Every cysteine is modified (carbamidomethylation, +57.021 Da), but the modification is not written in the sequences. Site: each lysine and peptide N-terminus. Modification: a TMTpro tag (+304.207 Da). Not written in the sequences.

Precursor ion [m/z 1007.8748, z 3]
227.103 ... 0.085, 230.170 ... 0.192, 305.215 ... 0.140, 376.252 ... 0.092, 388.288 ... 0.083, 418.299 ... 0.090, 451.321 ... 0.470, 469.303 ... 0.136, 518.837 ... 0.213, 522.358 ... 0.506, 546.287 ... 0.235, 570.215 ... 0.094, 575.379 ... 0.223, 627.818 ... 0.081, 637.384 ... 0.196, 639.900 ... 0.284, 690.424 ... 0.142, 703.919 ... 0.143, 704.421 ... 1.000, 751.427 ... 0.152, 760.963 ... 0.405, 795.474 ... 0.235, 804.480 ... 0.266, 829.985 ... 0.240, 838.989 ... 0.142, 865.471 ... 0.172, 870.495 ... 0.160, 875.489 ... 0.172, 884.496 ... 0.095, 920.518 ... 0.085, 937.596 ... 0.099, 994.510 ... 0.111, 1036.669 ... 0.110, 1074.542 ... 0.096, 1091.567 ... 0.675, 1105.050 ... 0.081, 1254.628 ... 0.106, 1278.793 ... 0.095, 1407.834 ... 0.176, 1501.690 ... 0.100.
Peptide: AKEVLEEISCYPENNDAK
Certainty: 0.99
PTMs: only the fixed ones
Elemental formula: C113[13C]21H216N26[15N]6O43S
Calculated monoisotopic mass: 3020.5946 Da
Explained intensity: 83%
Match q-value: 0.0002
Precursor neutral mass: 3020.603 Da
Residues the ladder does not order: K2-E3
Fragment matches:
- 451.321: y1
- 522.358: y2
- 637.384: y3
- 751.427: y4
- 865.471: y5
- 994.510: y6
- 1091.567: y7
- 546.287: y7^2
- 1254.628: y8
- 627.818: y8^2
- 1501.690: y10
- 376.252: b1
- 937.596: b3
- 469.303: b3^2
- 1036.669: b4
- 518.837: b4^2
- 575.379: b5^2
- 1278.793: b6
- 639.900: b6^2
- 1407.834: b7
- 704.421: b7^2
- 760.963: b8^2
- 804.480: b9^2
- 884.496: b10^2
- 1074.542: y7-17
- 795.474: b9-18^2
- 875.489: b10-18^2
- 227.103: internal PE
- 570.215: internal PENND
- 305.215: tag ion

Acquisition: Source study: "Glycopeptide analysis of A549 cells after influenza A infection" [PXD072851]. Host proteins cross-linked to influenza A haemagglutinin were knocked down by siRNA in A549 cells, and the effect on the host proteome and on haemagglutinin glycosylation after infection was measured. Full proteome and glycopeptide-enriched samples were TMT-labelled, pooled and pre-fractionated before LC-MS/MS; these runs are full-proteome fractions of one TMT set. Sample conditions: organism: Homo sapiens; influenza A virus; strain: A549; material: cells; fraction: F13. Proteolysis was carried out with trypsin. Fragmentation by HCD.